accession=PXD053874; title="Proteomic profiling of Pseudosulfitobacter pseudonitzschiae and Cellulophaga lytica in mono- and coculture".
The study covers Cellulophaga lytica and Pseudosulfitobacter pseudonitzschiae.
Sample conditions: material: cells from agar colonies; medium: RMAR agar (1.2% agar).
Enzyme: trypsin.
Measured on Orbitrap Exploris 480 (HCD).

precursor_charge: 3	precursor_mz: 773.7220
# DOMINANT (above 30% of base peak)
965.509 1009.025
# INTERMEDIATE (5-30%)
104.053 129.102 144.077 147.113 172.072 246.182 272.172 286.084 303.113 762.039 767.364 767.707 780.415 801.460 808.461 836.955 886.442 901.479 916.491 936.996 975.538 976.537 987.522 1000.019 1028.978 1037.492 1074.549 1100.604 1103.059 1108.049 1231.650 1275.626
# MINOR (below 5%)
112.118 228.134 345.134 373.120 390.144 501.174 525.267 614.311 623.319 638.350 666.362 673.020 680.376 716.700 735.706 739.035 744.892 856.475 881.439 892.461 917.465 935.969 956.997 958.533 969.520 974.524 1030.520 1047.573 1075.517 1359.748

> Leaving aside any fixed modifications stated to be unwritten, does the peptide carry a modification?
None to report.

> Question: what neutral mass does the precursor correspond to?
The expression (m/z − 1.00728) × 3 evaluates to 2318.144 Da.

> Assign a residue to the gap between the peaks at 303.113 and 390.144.
The separation is 87.031, consistent with serine (S) at residue mass 87.032.

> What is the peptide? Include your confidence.
NGMSGAEIAEKMLADNGIRDVK, 99%

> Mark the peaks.
104.05 -> imm M; 129.10 -> y1-H2O; 144.08 -> a2; 147.11 -> y1; 172.07 -> b2; 246.18 -> y2; 286.08 -> b3-NH3; 303.11 -> b3; 373.12 -> b4-NH3; 390.14 -> b4; 501.17 -> b6-NH3; 673.02 -> y19(3+); 680.38 -> y12(2+); 716.70 -> y20(3+); 735.71 -> y21(3+); 744.89 -> y13(2+); 780.42 -> y14(2+); 801.46 -> y7; 836.96 -> y15(2+); 901.48 -> y16(2+); 916.49 -> y8; 937.00 -> y17(2+); 957.00 -> y18-NH3(2+); 965.51 -> y18(2+); 969.52 -> y9-H2O; 987.52 -> y9; 1000.02 -> y19-H2O(2+); 1009.03 -> y19(2+); 1028.98 -> b20-NH3(2+); 1037.49 -> b20(2+); 1074.55 -> y20(2+); 1100.60 -> y10; 1103.06 -> y21(2+); 1231.65 -> y11; 1359.75 -> y12